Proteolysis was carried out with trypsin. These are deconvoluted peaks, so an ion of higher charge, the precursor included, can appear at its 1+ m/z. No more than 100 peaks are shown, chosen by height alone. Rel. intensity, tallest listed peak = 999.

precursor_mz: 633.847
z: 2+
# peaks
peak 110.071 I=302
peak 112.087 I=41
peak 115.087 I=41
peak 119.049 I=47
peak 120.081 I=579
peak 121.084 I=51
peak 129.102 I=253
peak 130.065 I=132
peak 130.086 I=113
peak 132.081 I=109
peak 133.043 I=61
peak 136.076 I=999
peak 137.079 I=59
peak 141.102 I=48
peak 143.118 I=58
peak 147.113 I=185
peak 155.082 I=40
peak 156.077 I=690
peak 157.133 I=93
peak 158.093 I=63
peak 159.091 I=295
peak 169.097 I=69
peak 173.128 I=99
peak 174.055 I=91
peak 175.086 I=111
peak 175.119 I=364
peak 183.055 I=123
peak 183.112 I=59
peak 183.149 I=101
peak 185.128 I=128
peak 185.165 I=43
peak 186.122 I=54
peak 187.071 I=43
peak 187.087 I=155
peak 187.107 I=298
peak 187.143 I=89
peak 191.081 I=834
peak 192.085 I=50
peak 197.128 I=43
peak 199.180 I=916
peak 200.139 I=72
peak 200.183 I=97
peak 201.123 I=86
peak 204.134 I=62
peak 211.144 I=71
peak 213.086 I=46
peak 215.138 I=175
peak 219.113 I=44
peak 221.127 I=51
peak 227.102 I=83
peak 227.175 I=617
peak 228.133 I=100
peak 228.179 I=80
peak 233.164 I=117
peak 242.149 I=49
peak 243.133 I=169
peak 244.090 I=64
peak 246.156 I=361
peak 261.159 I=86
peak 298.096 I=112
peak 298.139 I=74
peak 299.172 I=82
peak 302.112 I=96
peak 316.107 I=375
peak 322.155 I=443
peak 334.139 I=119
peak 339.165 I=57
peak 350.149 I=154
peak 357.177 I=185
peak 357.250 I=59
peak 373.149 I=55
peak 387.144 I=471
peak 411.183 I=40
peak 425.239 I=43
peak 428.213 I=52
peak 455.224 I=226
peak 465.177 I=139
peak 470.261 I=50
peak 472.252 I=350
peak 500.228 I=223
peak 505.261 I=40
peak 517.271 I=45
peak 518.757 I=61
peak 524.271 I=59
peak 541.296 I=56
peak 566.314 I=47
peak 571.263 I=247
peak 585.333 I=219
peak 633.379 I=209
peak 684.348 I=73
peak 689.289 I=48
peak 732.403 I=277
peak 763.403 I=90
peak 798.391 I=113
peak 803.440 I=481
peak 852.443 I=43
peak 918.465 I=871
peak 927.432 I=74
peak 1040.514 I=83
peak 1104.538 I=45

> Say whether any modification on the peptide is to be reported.
Yes, it bears carbamidomethylation on C10.

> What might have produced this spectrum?
LLLENLAIAC(cam)H, probability 99%

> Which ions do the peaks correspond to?
y1 156.08, y2 316.11, y3 387.14, y4 500.23, y5 571.26, y6 684.35, y7 798.39, y8 927.43, y9 1040.51, b2 227.18, y2-H2O 298.10, b5-NH3 566.31, a2 199.18, internal NLA 299.17, internal LEN-H2O 339.17, internal LEN 357.18, internal ENLA 428.21, internal LLEN 470.26, Imm-H 110.07, Imm-C(cam) 133.04, a2 isotope 200.18, b2 isotope 228.18

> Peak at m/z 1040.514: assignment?
At m/z 1040.514: y9, corresponding to the last 9 residues (LENLAIACH), charge 1+.

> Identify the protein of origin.
N(G),N(G)-dimethylarginine dimethylaminohydrolase 1 (LOC118264146, A0A2H1WSA6, Spodoptera frugiperda), residues 62 to 72.

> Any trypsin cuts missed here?
Missed sites: 0.

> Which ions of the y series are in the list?
y1, y2, y3, y4, y5, y6, y7, y8 and y9.